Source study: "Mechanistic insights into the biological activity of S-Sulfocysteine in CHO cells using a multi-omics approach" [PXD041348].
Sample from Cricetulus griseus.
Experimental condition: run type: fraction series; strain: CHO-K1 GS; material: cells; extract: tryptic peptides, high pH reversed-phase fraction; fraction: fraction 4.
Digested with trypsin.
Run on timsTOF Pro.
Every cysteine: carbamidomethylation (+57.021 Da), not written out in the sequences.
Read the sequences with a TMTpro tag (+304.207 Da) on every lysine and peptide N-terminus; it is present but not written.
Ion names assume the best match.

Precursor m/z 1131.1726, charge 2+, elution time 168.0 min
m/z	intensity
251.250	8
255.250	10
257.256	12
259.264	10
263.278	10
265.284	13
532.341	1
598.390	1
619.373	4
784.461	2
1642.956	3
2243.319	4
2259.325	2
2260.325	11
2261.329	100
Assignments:
y2+ +FK: 598.390
y3+ +W: 784.461
y11+: 1642.956
b2+ +NL: 532.341
b3+ +S: 619.373
precursor+: 2261.329
Best match: NLSPPLNLNPLWFK (fairly high, 90%)
Elemental formula: C96[13C]14H171N21[15N]4O25 | Calculated monoisotopic mass: 2260.3229 Da | Explained intensity: 58% | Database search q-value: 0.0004 | Specificity: one end was not made by the enzyme | Order taken from the database: N1-L2, P4-L11, F13-K14